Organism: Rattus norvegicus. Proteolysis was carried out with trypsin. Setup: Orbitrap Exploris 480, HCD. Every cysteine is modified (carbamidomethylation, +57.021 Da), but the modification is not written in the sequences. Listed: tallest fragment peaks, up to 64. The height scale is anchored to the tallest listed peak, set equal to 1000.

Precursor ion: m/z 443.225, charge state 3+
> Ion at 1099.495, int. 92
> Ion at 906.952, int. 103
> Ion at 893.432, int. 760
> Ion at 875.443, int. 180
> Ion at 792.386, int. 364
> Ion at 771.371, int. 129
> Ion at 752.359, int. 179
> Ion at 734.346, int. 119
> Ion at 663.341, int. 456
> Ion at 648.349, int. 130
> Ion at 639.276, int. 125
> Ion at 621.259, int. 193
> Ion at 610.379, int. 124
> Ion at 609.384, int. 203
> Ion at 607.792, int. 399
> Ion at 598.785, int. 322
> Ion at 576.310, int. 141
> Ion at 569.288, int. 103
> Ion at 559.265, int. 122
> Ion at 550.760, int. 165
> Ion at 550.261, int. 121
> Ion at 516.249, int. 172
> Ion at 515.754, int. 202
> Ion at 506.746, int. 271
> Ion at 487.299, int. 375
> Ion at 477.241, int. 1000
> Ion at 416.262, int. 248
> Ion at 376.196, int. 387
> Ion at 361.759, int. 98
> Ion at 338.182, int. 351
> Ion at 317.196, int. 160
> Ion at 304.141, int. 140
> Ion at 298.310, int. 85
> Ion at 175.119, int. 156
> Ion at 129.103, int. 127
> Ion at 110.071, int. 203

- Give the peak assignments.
  110.071 is imm(H), 175.119 is y1, 376.196 is y3, 477.241 is y4, 506.746 is y9-H2O^2+, 515.754 is y9^2+, 550.261 is y10-H2O^2+, 550.760 is y10-H2O^2+ iso1, 559.265 is y10^2+, 576.310 is y5, 598.785 is y11-H2O^2+, 607.792 is y11^2+, 639.276 is int. PSHTES, 663.341 is y6, 734.346 is b7-H2O, 752.359 is b7, 792.386 is y7, 893.432 is y8

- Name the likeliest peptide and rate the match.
  LPSHTESVTSNR
Estimated probability: 0.99

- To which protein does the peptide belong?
  AP2-associated protein kinase 1 (Aak1, P0C1X8), residues 845 to 856.

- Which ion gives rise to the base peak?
  m/z 477.241 is y4: the last 4 residues (TSNR), charge 1+.